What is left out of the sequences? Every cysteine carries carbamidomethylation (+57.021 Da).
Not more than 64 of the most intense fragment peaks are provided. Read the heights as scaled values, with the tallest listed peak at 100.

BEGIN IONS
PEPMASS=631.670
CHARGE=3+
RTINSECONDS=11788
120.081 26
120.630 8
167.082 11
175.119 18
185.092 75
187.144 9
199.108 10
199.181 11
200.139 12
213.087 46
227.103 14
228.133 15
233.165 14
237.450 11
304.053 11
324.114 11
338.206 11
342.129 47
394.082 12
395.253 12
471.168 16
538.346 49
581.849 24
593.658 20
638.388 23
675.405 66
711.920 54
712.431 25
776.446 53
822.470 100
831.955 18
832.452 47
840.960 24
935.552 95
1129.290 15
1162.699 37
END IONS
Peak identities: 120.081 imm(F) | 175.119 y1 | 185.092 a2 | 199.108 internal PE-28 | 200.139 internal LN-28 | 213.087 b2 | 227.103 internal PE | 228.133 internal LN | 324.114 b3-18 | 338.206 y5^2 | 342.129 b3 | 471.168 b4 | 538.346 y4 | 581.849 y9^2 | 638.388 y10^2 | 675.405 y5 | 711.920 y11^2 | 776.446 y12^2 | 822.470 y6 | 831.955 y13-18^2 | 832.452 y13-17^2 | 840.960 y13^2 | 935.552 y7 | 1162.699 y9
Best candidate: DPEEFLNILFHHILR
ID confidence: confident
Mods: none | Elemental formula: C89H133N23O23 | Monoisotopic mass: 1891.9945 Da | Share of listed intensity explained: 85% | Source protein: Ubiquitin carboxyl-terminal hydrolase CYLD (CYLD, Q9NQC7) | Species: Homo sapiens | Measured neutral mass: 1891.988 Da | Order not shown by the fragments: D1-P2, N7-I8, H12-L14

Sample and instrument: The origin of the sample is Homo sapiens. Recorded for this sample: run type: fraction series; strain: HEK293; material: cells; dose: 250 µg peptide; fraction: 03. Proteins were subjected to digestion with trypsin. Fragmentation mode: HCD.